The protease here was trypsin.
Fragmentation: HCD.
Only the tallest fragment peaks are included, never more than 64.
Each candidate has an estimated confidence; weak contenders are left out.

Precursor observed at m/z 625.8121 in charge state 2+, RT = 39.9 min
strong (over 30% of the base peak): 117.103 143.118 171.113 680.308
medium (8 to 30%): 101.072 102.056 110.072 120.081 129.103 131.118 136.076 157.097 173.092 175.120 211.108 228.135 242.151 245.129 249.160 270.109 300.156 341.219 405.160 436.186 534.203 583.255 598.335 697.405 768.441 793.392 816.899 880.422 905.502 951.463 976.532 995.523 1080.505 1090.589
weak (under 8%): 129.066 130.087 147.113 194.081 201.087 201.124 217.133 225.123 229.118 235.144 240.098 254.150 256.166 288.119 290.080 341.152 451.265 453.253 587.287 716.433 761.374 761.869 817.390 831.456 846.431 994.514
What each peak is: 147.113 y1 +K, 436.186 y3 +C[+57.0215]E, 583.255 y4 +F, 680.308 y5 +P, 793.392 y6 +L, 880.422 y7 +S, 951.463 y8 +A, 1080.505 y9 +E, 171.113 b2 +AV, 300.156 b3 +E, 129.103 y1-H2O, 130.087 y1-NH3, 143.118 a2, 270.109 int EAS-H2O, 288.119 int EAS, 405.160 int PFC[+57.0215], 534.203 int PFC[+57.0215]E, 102.056 imm(E), 120.081 imm(F)
Suggested sequence: AVEASLPFC[+57.0215]EK, 99%
Elemental formula: C55H87N13O18S; Precursor mass error: +6.7 ppm; Intensity explained: 47%; Backbone bonds with an ion: 8 of 10; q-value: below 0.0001
Likely co-fragmented peptide: VQQTDSQNAHAVFYLR [z=3] - 175.120 y1, 228.135 b2, 451.265 y3, 598.335 y4, 697.405 y5, 768.441 y6, 905.502 y7, 976.532 y8